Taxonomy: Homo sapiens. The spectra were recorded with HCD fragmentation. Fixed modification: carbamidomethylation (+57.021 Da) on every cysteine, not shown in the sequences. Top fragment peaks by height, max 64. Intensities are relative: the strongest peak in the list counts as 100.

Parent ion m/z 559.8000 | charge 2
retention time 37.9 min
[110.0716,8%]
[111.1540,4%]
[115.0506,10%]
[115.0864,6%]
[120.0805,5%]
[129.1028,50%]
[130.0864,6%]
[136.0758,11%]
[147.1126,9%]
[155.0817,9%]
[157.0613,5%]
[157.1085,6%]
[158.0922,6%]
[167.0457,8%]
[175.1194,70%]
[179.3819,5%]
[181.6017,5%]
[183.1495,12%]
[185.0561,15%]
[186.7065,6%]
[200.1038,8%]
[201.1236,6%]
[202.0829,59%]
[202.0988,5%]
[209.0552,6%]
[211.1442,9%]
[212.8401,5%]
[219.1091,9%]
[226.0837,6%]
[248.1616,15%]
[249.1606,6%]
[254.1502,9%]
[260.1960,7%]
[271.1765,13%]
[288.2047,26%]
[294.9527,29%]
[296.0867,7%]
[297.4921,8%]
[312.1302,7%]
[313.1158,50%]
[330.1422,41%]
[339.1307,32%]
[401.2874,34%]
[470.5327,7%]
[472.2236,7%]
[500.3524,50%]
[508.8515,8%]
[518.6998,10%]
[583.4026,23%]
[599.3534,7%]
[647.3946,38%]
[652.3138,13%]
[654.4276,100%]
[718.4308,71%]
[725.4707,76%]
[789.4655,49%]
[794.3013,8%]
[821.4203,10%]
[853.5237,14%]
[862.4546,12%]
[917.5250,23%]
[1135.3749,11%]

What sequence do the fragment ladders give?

The 2+ precursor ion, m/z 559.8000, has neutral mass 1117.585 Da.

Take water plus a proton (19.018) as the start and read the y series from the C-terminus:
y1 175.1194: +156.1016 = R
y2 288.2047: +113.0853 = L/I
y3 401.2874: +113.0827 = L/I
y4 500.3524: +99.0650 = V
y5 647.3946: +147.0422 = M(+15.99)
y6 718.4308: +71.0362 = A
y7 789.4655: +71.0347 = A
y8 917.5250: +128.0595 = Q
Remaining mass between the last y ion and MH+: 201.07 = a gap (could be N + S, in either order)

In the b series, reading runs from the N-terminus and begins at a proton (1.007):
b2 202.0829: +201.0756 = a gap (could be N + S, in either order)
b3 330.1422: +128.0593 = Q
b5 472.2236: +142.0814 = possibly A + A

Result: <201.0756>QAAM[Oxidation]VLLR, incomplete where a mass is shown. L = Leu or Ile.

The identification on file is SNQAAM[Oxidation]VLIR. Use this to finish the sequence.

SN accounts for the 201.0756 gap (calc. 201.075).
Peptide mass: 1117.591 Da (calculated).

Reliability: 0.90
Ion assignments: 654.4276 [y6-CH4SO]; 725.4707 [y7-CH4SO]; 718.4308 [y6]; 175.1194 [y1]; 202.0829 [b2]; 500.3524 [y4]; 313.1158 [b3-NH3]; 789.4655 [y7]; 330.1422 [b3]; 647.3946 [y5]; 401.2874 [y3]; 288.2047 [y2]; 917.5250 [y8]; 185.0561 [b2-NH3]; 853.5237 [y8-CH4SO]; 271.1765 [y2-NH3]; 200.1038 [internal-QA]; 312.1302 [b3-H2O]; 472.2236 [b5]; 158.0922 [y1-NH3]; 157.1085 [y1-H2O]